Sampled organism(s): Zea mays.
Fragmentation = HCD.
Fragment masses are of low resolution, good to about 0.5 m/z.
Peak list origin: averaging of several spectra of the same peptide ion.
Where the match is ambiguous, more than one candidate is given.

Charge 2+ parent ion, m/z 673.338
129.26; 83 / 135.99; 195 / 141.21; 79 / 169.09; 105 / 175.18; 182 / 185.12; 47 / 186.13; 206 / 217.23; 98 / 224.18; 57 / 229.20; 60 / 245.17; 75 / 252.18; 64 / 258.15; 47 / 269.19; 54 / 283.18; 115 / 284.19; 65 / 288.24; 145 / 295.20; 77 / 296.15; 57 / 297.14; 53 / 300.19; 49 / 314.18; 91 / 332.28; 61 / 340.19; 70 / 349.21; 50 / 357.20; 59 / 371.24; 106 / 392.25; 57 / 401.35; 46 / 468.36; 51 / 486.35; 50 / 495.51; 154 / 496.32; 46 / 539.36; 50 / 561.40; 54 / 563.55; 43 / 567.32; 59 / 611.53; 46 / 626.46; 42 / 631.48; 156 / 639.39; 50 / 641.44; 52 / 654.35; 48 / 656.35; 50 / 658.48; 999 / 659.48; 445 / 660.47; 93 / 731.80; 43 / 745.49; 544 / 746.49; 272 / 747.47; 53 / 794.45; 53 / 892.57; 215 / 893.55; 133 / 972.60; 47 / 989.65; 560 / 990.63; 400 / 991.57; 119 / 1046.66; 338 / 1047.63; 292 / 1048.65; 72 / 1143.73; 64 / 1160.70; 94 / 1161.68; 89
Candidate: ANNGPFSPC[+57.0215]ILR (prob. 99%)
Modified residues: carbamidomethylation on C9; Stretches of unproven order: A1-N2
Ion assignments: 175.18 y1, 288.24 y2, 401.35 y3, 561.40 y4, 658.48 y5, 745.49 y6, 892.57 y7, 989.65 y8, 495.51 y8^2, 1046.66 y9, 1160.70 y10, 186.13 b2, 300.19 b3, 357.20 b4, 641.44 y5-NH3, 972.60 y8-NH3, 169.09 b2-NH3, 283.18 b3-NH3, 340.19 b4-NH3, 659.48 y5 isotope, 746.49 y6 isotope, 893.55 y7 isotope, 990.63 y8 isotope